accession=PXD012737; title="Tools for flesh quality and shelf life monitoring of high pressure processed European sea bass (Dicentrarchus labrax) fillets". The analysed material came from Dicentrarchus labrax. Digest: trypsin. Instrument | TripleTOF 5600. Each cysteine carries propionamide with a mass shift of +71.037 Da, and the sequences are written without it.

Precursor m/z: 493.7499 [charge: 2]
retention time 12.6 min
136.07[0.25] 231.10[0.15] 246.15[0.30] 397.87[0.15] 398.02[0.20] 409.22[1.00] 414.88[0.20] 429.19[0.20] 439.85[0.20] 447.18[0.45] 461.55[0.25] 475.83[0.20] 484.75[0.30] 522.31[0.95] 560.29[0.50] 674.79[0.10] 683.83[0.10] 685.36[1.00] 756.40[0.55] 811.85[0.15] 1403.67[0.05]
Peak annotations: y2 +AR at 246.15; y3 +Y at 409.22; y4 +L at 522.31; y5 +Y at 685.36; y6 +A at 756.40; b2 +ET at 231.10; b4-H2O at 447.18; prec-H2O 2+ at 484.75; immonium Y at 136.07
Best candidate: ETAYLYAR
Match confidence: confident, 99%
Theoretical neutral mass: 985.4869 Da | Precursor error: -1.7 ppm | Share of listed intensity explained: 68% | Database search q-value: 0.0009 | Order not shown by the fragments: E1-T2, A7-R8